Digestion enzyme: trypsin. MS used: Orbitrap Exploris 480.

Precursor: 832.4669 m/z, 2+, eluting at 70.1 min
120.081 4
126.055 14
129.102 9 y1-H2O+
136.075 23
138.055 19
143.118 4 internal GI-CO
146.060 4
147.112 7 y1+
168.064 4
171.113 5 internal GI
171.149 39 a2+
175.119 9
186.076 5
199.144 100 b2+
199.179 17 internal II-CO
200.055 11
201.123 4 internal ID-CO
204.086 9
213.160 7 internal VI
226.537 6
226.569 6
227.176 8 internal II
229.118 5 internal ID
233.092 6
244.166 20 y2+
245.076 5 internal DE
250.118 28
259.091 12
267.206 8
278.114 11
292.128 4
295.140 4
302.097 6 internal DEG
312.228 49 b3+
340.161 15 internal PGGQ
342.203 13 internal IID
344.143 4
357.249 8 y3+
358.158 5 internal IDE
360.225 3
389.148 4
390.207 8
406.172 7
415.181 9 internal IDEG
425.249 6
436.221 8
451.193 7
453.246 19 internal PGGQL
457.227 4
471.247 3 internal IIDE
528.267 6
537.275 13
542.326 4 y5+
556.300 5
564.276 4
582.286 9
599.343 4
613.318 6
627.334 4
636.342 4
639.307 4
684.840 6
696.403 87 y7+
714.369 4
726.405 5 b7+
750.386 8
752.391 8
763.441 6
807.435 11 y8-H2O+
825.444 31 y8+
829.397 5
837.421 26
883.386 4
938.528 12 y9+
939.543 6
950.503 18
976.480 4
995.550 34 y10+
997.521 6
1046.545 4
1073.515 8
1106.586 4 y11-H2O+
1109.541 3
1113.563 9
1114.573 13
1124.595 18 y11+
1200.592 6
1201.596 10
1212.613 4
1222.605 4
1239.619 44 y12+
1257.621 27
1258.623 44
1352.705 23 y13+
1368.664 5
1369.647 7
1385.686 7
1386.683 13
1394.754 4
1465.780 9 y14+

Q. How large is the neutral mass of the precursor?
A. Taking the proton mass 1.00728 off the m/z and then multiplying by 2 gives 1662.919 Da.

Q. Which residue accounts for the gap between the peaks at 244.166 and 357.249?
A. The residue mass of leucine or isoleucine (L/I) is 113.084, which matches the gap of 113.083.

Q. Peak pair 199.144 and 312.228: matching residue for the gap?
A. The gap is 113.084, which matches leucine or isoleucine (L/I), residue mass 113.084.

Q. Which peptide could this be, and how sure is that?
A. VVIIDEGIEPGGQLPK (99%)

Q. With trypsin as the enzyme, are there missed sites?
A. There are none.

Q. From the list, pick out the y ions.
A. y1, y2, y3, y5, y7, y8, y9, y10, y11, y12, y13 and y14.